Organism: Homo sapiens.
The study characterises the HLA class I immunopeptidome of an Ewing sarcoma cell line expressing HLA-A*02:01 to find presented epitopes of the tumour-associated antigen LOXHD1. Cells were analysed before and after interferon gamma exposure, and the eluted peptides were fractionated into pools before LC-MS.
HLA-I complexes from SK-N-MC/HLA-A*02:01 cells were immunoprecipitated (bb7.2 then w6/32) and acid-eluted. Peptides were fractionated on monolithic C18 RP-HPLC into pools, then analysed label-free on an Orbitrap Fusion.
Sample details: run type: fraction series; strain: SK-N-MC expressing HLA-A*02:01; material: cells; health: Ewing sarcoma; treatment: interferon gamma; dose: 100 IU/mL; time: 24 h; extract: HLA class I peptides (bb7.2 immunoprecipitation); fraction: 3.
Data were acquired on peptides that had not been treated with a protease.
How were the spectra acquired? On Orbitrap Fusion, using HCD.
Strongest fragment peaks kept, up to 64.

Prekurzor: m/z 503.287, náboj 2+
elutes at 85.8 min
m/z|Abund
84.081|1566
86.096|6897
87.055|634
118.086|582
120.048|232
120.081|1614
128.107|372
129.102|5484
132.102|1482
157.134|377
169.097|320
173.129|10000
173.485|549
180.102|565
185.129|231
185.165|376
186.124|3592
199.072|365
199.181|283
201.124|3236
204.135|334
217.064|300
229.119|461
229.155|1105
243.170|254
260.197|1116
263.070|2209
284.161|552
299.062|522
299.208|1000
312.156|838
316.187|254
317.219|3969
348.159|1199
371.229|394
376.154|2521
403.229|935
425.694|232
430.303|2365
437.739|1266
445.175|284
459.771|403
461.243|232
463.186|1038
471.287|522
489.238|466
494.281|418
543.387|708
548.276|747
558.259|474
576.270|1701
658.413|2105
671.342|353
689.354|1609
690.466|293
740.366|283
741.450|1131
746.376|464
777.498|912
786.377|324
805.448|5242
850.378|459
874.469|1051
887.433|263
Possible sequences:
- SLM[Oxidation]DIIGKL [99%]
Modified residues: oxidation on M3; Elemental formula: C44H80N10O14S; Monoisotopic mass: 1004.5576 Da; Bond coverage: 8 of 8; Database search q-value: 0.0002; Source protein: Unconventional myosin-XVI (MYO16, Q9Y6X6); Location: 1023-1031; Neutral mass: 1004.559 Da; Residues the ladder does not order: none
Identified fragments: 84.081 (K-NH3 immonium), 86.096 (L/I immonium), 132.102 (y1), 173.129 (a2), 186.124 (GK internal), 201.124 (b2), 229.119 (DI internal), 243.170 (y2-NH3), 260.197 (y2), 263.070 (M[Oxidation]D internal), 284.161 (b3-CH4SO), 299.208 (y3-H2O), 317.219 (y3), 348.159 (b3), 371.229 (y7-CH4SO++), 376.154 (LM[Oxidation]D internal), 403.229 (y7++), 430.303 (y4), 437.739 (b8++), 445.175 (b4-H2O), 459.771 (y8++), 463.186 (b4), 471.287 (p-CH4SO++), 489.238 (LM[Oxidation]DI internal), 494.281 (p-H2O++), 543.387 (y5), 548.276 (a5), 558.259 (b5-H2O), 576.270 (b5), 658.413 (y6), 671.342 (b6-H2O), 689.354 (b6), 741.450 (y7-CH4SO), 746.376 (b7), 805.448 (y7), 874.469 (b8)